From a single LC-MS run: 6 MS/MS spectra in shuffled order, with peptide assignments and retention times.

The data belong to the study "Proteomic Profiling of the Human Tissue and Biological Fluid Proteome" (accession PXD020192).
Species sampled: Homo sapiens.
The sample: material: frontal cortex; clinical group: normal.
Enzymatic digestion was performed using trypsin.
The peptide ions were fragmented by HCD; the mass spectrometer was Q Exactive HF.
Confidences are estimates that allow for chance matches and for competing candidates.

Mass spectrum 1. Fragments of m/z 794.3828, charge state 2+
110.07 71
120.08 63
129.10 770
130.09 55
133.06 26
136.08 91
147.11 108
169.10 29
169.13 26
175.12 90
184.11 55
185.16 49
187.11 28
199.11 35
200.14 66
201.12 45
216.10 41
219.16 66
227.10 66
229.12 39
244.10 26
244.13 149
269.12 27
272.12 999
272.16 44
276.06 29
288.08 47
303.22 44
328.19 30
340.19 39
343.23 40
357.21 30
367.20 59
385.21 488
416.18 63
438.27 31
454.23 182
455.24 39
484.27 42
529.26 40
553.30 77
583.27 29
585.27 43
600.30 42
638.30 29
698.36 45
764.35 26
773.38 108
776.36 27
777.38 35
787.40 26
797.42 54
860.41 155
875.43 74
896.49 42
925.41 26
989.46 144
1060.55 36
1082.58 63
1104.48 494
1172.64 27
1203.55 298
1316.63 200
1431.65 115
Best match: [Carbamidomethyl]-VDLVDESGYVSGYK (very likely)
Ions assigned:
mz,ion
147.11,y1 +K
367.20,y3 +GY
454.23,y4 +S
553.30,y5 +V
773.38,y7 +GY
860.41,y8 +S
989.46,y9 +E
1104.48,y10 +D
1203.55,y11 +V
1316.63,y12 +L
1431.65,y13 +D
272.12,b2 +[Carbamidomethyl]-VD
385.21,b3 +L
484.27,b4 +V
130.09,y1-NH3
129.10,a1
244.13,a2
357.21,a3
169.10,int VS-H2O
187.11,int VS
201.12,int DL-CO
229.12,int DL
328.19,int DLV
136.08,imm Y
Eluted at 53.7 min

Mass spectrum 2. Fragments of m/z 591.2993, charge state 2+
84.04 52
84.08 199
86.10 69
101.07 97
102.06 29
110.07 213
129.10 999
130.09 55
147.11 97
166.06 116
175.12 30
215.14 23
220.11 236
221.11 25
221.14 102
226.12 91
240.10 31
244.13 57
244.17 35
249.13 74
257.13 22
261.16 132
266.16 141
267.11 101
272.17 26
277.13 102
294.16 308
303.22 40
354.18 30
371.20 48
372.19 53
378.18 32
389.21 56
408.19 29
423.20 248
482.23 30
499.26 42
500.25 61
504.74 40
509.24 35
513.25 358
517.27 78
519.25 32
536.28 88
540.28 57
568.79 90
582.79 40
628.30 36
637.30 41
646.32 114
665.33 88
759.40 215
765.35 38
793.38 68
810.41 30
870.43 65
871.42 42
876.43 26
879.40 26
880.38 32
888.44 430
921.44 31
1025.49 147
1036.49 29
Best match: [Carbamidomethyl]-VHELEQQNK (very likely)
Ions assigned:
mz,ion
147.11,y1 +K
261.16,y2 +N
389.21,y3 +Q
517.27,y4 +Q
646.32,y5 +E
759.40,y6 +L
888.44,y7 +E
1025.49,y8 +H
513.25,y8++
294.16,b2 +[Carbamidomethyl]-VH
423.20,b3 +E
536.28,b4 +L
665.33,b5 +E
793.38,b6 +Q
921.44,b7 +Q
130.09,y1-NH3
244.13,y2-NH3
371.20,y3-H2O
372.19,y3-NH3
499.26,y4-H2O
500.25,y4-NH3
628.30,y5-H2O
870.43,y7-H2O
871.42,y7-NH3
504.74,y8-NH3++
509.24,b8-H2O++
129.10,a1
266.16,a2
582.79,p-NH3++
257.13,int QQ
267.11,int HE
84.04,imm E-H2O
84.08,imm K-NH3
86.10,imm L/I
101.07,imm Q
102.06,imm E
110.07,imm H
Eluted at 10.6 min

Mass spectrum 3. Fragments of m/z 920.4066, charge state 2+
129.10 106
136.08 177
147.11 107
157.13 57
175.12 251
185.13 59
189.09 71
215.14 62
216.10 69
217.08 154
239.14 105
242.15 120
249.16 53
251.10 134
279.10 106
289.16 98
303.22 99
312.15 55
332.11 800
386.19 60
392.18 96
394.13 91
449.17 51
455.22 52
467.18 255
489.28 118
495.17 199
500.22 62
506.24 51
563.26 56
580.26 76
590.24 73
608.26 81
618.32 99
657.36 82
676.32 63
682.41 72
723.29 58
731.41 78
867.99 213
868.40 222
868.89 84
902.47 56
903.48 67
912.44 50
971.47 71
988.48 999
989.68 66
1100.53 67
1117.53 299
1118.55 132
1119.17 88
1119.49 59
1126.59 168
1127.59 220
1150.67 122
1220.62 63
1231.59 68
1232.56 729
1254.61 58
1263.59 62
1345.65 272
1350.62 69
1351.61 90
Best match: TDDYLDQ[Deamidated]PC[Carbamidomethyl]LETVNR (near certain)
Ions assigned:
mz,ion
175.12,y1 +R
289.16,y2 +N
489.28,y4 +TV
618.32,y5 +E
731.41,y6 +L
988.48,y8 +PC[Carbamidomethyl]
1117.53,y9 +Q[Deamidated]
1232.56,y10 +D
1345.65,y11 +L
217.08,b2 +TD
332.11,b3 +D
495.17,b4 +Y
608.26,b5 +L
723.29,b6 +D
971.47,y8-NH3
590.24,b5-H2O
189.09,a2
467.18,a4
580.26,a5
251.10,int DY-CO
279.10,int DY
392.18,int DYL
394.13,int DDY
455.22,int LDQ[Deamidated]P
500.22,int Q[Deamidated]PC[Carbamidomethyl]L
136.08,imm Y
Eluted at 54.5 min

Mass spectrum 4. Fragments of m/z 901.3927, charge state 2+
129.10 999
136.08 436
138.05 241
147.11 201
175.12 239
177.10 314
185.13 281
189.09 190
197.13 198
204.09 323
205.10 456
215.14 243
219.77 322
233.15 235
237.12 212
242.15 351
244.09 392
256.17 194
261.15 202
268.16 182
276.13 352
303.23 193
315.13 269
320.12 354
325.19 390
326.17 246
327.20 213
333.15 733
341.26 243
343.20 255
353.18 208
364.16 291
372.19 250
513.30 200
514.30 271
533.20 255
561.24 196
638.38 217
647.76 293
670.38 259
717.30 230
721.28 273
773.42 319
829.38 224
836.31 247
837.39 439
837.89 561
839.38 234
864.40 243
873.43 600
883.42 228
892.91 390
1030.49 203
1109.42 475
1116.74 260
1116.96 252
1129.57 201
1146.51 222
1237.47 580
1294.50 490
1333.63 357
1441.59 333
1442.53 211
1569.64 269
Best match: KESESC[Carbamidomethyl]DC[Carbamidomethyl]LQGFQLT (near certain)
Ions assigned:
mz,ion
233.15,y2 +LT
561.24,b5
721.28,b6 +C[Carbamidomethyl]
836.31,b7 +D
1109.42,b9 +C[Carbamidomethyl]L
1237.47,b10 +Q
1294.50,b11 +G
647.76,b11++
1441.59,b12 +F
1569.64,b13 +Q
215.14,y2-H2O
343.20,y3-H2O
Eluted at 57.7 min

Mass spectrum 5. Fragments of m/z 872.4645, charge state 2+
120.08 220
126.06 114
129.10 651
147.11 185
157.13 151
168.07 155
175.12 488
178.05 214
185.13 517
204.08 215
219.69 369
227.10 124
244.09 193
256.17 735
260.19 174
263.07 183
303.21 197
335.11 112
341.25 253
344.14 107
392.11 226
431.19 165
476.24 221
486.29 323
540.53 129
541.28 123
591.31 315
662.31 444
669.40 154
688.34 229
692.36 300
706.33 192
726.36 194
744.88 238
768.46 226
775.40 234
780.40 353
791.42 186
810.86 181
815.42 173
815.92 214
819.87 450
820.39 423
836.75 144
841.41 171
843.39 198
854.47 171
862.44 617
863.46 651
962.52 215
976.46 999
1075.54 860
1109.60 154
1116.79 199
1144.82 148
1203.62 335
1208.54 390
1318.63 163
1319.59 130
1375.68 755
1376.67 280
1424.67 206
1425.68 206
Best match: LAALGDKVNSLGETAER (near certain)
Ions assigned:
mz,ion
175.12,y1 +R
476.24,y4 +TAE
662.31,y6 +GE
775.40,y7 +L
862.44,y8 +S
976.46,y9 +N
1075.54,y10 +V
1203.62,y11 +K
1375.68,y13 +GD
688.34,y13++
744.88,y14++ +L
780.40,y15++ +A
815.92,y16++ +A
185.13,b2 +LA
256.17,b3 +A
669.40,b7
768.46,b8 +V
157.13,a2
863.46,p-H2O++
Eluted at 44.6 min

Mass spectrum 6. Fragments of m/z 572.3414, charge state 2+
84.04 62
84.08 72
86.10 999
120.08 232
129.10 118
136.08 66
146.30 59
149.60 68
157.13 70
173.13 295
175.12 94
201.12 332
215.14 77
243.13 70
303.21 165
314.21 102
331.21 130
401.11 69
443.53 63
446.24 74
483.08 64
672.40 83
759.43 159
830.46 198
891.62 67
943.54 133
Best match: SLLASLLDGVR (near certain)
Ions assigned:
mz,ion
175.12,y1 +R
331.21,y3 +GV
446.24,y4 +D
672.40,y6 +LL
759.43,y7 +S
830.46,y8 +A
201.12,b2 +SL
314.21,b3 +L
173.13,a2
86.10,imm L/I
Eluted at 94.0 min